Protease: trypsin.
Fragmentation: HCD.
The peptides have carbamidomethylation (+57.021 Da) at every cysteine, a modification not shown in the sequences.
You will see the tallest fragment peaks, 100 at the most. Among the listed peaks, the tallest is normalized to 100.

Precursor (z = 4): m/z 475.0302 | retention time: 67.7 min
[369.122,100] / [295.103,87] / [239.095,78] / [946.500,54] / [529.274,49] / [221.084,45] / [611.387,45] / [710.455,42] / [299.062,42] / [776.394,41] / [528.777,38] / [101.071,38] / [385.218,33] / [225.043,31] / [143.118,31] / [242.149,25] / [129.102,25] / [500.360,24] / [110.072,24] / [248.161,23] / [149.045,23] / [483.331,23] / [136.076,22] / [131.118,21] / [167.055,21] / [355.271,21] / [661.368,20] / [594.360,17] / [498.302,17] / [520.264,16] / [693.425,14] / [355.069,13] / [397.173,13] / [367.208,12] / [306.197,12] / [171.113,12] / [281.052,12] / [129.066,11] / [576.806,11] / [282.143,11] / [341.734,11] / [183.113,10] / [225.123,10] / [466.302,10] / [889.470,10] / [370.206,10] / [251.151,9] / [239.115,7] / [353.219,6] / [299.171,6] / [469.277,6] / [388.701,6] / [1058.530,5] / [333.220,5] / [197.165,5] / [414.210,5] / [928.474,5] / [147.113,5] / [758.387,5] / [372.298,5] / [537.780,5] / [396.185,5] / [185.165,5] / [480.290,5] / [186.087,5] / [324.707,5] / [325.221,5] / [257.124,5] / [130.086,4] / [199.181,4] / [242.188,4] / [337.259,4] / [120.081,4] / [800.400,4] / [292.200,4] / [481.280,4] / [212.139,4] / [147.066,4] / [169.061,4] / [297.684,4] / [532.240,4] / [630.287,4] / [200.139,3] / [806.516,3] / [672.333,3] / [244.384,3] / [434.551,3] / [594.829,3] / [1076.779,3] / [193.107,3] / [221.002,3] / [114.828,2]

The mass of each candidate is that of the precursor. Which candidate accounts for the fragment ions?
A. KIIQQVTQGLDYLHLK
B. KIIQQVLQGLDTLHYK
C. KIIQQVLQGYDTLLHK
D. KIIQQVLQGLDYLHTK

D

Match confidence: very strong
Peak labels: imm Q at 101.071; imm H at 110.072; y1-H2O at 129.102; y1-NH3 at 130.086; imm Y at 136.076; y1 at 147.113; b2 at 242.188; y2 at 248.161; b5-NH3^2 at 297.684; internal-LQG at 299.171; b5^2 at 306.197; b3-H2O at 337.259; b3 at 355.271; y3-H2O at 367.208; internal-IQQ at 370.206; y3 at 385.218; y6^2 at 388.701; b4-NH3 at 466.302; internal-IQQV at 469.277; y4-H2O at 480.290; y4-NH3 at 481.280; b4 at 483.331; y4 at 498.302; y9-H2O^2 at 528.777; y9-NH3^2 at 529.274; y9^2 at 537.780; b5-NH3 at 594.360; b5 at 611.387; y5 at 661.368; b6-NH3 at 693.425; b6 at 710.455; y6-H2O at 758.387; y6 at 776.394; b7-NH3 at 806.516; y7 at 889.470; y8 at 946.500